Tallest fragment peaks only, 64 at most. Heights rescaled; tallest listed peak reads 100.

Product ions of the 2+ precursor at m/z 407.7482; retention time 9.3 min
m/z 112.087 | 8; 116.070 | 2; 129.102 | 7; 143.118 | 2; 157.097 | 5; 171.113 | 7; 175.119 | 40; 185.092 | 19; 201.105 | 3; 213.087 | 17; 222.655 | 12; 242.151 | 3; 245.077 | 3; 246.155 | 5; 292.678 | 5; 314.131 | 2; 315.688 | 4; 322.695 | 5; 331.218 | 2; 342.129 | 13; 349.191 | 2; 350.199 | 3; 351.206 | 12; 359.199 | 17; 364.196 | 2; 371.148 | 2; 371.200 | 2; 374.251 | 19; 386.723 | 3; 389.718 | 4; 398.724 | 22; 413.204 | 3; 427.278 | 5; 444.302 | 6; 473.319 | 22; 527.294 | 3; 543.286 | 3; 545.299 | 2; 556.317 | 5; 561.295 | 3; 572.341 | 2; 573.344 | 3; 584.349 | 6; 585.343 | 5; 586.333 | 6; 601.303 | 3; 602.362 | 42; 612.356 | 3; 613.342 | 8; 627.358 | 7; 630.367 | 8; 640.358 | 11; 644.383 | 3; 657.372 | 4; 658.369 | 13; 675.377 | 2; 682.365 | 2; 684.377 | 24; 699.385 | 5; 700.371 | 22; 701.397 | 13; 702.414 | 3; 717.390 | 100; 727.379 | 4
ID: LGAEIRR
Reliability: secure
Not ruled out: none close
Modified residues: none; Formula: C34H63N13O10; Precursor error: -0.3 ppm; Share of listed intensity explained: 24%; Backbone bonds with an ion: 6 of 6; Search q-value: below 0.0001; Taxon: Akkermansia muciniphila; Residues the ladder does not order: none
Peak identities: {"112.087": "R-NH3 immonium", "143.118": "a2", "171.113": "b2", "175.119": "y1", "242.151": "b3", "322.695": "y5 2+", "331.218": "y2", "351.206": "y6 2+", "427.278": "y3-NH3", "444.302": "y3", "556.317": "y4-NH3", "573.344": "y4", "627.358": "y5-NH3", "644.383": "y5", "684.377": "y6-NH3", "701.397": "y6"}

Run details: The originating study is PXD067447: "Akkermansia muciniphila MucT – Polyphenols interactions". The biological source of the sample is Akkermansia muciniphila ATCC BAA-835. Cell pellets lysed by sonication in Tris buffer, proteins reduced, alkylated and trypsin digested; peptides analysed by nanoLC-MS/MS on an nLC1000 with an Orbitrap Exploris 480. Sample details: strain: MucT (ATCC BAA-835); material: cells; medium: basal medium; treatment: vehicle control; time: 21 h. Protein digestion was performed with trypsin. Spectra were recorded on Orbitrap Exploris 480 using HCD fragmentation.